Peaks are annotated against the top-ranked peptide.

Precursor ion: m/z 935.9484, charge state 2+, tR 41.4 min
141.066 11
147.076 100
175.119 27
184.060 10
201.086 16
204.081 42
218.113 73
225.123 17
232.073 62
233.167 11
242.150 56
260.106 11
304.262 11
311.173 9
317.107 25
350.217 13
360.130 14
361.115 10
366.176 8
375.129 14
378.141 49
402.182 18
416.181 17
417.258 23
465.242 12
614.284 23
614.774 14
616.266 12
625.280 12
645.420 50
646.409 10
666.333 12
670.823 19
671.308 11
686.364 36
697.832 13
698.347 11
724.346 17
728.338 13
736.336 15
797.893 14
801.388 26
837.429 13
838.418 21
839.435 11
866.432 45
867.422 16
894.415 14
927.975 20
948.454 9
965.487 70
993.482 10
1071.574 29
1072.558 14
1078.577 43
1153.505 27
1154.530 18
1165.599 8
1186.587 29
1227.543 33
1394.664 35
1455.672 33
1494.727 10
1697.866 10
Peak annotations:
147.076 → y1 +Q
218.113 → y2 +A
378.141 → y3 +C[Carbamidomethyl]
242.150 → b2 +LQ
402.182 → b3 +C[Carbamidomethyl]
616.266 → b5 +VD
866.432 → b7 +LH
965.487 → b8 +V
1078.577 → b9 +I
1165.599 → b10 +S
1394.664 → b12 +ND
697.832 → b12^2+
201.086 → y2-NH3
360.130 → y3-H2O
361.115 → y3-NH3
225.123 → b2-NH3
948.454 → b8-NH3
838.418 → a7
317.107 → int SND
350.217 → int LHV
366.176 → int DLH
375.129 → int C[Carbamidomethyl]VD
465.242 → int VDLH
Peptide: LQC[Carbamidomethyl]VDLHVISNDVC[Carbamidomethyl]AQ
ID confidence: almost certain, 99%
Other candidates: nothing close
Elemental formula: C77H127N23O27S2
Cleavages seen: 11 of 15
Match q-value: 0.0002
Organism: Homo sapiens
Neutral mass: 1869.882 Da
Order taken from the database: L1-Q2, V4-D5, L6-H7, N11-D12

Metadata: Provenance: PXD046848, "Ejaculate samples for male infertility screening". The biological material was derived from Homo sapiens. Sample conditions: material: seminal plasma; clinical group: healthy normozoospermic fertile. Proteins were cut into peptides with trypsin. Analysis was carried out on Q Exactive HF.